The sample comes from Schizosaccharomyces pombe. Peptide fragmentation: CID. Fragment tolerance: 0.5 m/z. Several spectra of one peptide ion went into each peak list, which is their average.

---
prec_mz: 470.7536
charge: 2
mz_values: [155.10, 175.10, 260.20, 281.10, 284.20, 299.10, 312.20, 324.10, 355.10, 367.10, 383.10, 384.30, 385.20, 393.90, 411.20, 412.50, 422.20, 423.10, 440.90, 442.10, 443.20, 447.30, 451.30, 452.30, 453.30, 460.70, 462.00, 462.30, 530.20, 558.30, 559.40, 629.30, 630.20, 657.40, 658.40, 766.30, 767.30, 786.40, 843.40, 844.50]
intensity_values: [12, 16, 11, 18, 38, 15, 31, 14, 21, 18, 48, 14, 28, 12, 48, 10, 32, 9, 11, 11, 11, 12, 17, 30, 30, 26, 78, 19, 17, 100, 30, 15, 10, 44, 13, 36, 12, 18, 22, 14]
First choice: PGEVFVHR 0.99
Mods: none; Chemical formula: C43H65N13O11; Calculated monoisotopic mass: 939.4926 Da; Share of listed intensity explained: 67%; Bond coverage: 7 of 7; From protein: Carbonic anhydrase (SPBP8B7.05c, O94255); Protein positions: 178-185; Protein's organism: Schizosaccharomyces pombe
Fragment annotation:
mz,ion
175.10,y1
312.20,y2
411.20,y3
558.30,y4
657.40,y5
786.40,y6
393.90,y6^2
843.40,y7
422.20,y7^2
155.10,b2
284.20,b3
383.10,b4
530.20,b5
629.30,b6
766.30,b7
462.00,precursor-H2O^2
384.30,b4 13C
559.40,y4 13C
658.40,y5 13C
767.30,b7 13C
844.50,y7 13C